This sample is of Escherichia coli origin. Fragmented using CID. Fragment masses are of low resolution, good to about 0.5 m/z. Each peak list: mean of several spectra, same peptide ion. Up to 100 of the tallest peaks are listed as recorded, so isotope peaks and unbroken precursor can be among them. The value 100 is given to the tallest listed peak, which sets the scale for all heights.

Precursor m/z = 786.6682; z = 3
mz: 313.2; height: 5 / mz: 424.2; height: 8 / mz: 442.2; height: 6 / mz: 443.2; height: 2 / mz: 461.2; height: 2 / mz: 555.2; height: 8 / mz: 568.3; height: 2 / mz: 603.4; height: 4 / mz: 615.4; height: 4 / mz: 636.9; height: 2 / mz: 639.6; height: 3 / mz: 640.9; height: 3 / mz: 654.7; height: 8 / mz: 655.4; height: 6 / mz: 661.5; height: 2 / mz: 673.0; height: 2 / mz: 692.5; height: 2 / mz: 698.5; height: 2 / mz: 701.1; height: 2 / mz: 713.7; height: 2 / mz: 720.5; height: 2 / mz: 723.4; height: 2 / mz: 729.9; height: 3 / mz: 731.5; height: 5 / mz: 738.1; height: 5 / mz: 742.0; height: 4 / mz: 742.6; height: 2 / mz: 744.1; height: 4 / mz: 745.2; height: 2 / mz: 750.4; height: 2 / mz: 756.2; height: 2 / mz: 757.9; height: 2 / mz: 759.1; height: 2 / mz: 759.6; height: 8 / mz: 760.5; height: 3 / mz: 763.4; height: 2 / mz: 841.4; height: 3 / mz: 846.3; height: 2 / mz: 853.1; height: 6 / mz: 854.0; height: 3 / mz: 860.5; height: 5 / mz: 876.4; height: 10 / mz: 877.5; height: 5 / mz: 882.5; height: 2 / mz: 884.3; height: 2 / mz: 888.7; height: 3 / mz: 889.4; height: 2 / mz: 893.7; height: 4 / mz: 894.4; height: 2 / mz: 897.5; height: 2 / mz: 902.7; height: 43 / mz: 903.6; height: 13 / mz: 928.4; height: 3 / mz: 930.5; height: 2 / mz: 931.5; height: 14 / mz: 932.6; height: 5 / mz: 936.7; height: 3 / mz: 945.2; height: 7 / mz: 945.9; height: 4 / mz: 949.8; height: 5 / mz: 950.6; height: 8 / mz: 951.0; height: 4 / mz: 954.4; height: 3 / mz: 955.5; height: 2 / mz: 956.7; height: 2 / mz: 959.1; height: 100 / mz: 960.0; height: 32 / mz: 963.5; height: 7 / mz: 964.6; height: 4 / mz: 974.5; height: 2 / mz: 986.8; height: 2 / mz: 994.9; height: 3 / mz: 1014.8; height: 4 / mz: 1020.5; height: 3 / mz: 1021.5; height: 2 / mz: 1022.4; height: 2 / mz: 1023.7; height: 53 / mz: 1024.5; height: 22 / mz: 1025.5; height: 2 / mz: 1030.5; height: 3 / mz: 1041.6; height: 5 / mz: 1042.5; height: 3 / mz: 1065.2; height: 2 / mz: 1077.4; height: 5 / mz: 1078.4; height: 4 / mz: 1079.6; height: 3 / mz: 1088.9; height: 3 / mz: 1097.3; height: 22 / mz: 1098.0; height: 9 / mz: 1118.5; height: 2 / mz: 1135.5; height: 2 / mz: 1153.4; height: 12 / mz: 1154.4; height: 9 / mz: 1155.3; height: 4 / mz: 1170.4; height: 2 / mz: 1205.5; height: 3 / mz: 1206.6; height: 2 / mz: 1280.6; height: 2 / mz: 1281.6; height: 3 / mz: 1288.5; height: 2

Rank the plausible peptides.
HYFDEALSGGKPGDDDVIEM[+15.9949]M[+15.9949], 0.99

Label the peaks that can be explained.
313.2 -> y2 | 442.2 -> y3 | 555.2 -> y4 | 884.3 -> y7 | 1153.4 -> y10 | 1281.6 -> y11 | 763.4 -> b6 | 876.4 -> b7 | 963.5 -> b8 | 1020.5 -> b9 | 1077.4 -> b10 | 1205.5 -> b11 | 902.7 -> b17++ | 959.1 -> b18++ | 1023.7 -> b19++ | 1097.3 -> b20++ | 443.2 -> y3 isotope | 877.5 -> b7 isotope | 964.6 -> b8 isotope | 1021.5 -> b9 isotope | 1078.4 -> b10 isotope | 1154.4 -> y10 isotope | 1206.6 -> b11 isotope

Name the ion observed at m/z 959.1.
The signal at m/z 959.1 is annotated b18++: the first 18 residues (HYFDEALSGGKPGDDDVI), charge 2+.

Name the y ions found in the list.
y2, y3, y4, y7, y10 and y11.

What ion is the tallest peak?
m/z 959.1 is b18++: the first 18 residues (HYFDEALSGGKPGDDDVI), charge 2+.

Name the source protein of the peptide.
Esterase YpfH (ypfH, P76561), residues 212 to 232.